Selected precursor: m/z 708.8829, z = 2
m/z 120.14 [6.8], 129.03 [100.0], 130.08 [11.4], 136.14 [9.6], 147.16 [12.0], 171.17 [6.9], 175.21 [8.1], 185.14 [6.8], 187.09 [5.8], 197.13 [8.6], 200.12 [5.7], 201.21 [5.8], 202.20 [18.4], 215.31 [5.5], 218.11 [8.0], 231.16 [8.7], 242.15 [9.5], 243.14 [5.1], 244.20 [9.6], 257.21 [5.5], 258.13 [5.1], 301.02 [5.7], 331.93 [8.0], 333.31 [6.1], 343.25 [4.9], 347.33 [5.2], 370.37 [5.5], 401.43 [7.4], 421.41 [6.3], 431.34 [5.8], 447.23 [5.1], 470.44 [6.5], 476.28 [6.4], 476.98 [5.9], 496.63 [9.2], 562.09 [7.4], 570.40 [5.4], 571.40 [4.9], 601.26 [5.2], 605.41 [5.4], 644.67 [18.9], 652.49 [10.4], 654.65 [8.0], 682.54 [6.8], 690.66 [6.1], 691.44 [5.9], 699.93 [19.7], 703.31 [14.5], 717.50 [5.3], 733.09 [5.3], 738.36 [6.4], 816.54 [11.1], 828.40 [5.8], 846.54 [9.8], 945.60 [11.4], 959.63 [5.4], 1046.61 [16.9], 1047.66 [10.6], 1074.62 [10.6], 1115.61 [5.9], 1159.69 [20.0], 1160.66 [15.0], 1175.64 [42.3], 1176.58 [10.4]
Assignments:
| m/z | ion |
|---|---|
| 129.03 | y1-H2O+ |
| 147.16 | y1+ |
| 200.12 | y2-H2O+ |
| 201.21 | y2-NH3+ |
| 218.11 | y2+ |
| 242.15 | b2+ |
| 343.25 | b3+ |
| 347.33 | y3+ |
| 476.28 | y4+ |
| 601.26 | b5+ |
| 652.49 | y11++ |
| 699.93 | p-H2O++ |
| 703.31 | y6+ |
| 816.54 | y7+ |
| 828.40 | b7+ |
| 945.60 | y8+ |
| 1074.62 | y9+ |
| 1175.64 | y10+ |
| 1176.58 | y10+ M+1 |
Call: IKTEELNLEEAK
Confidence: firm
Mass error: +0.3 ppm; Share of listed intensity explained: 45%; Backbone bonds with an ion: 11 of 11; From protein: Alanine--tRNA ligase (alaS, P57483)

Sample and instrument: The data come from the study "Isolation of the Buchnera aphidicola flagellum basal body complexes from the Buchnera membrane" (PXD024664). organism=Buchnera aphidicola str. APS (Acyrthosiphon pisum). The sample: strain: APS (symbiont of Acyrthosiphon pisum); material: Buchnera cells isolated from pea aphids; host: Acyrthosiphon pisum line LSR1, 4th instar. The protease used was trypsin. Analysis was carried out on Orbitrap Fusion. Fragments were measured at unit resolution, so match them within 0.5 m/z.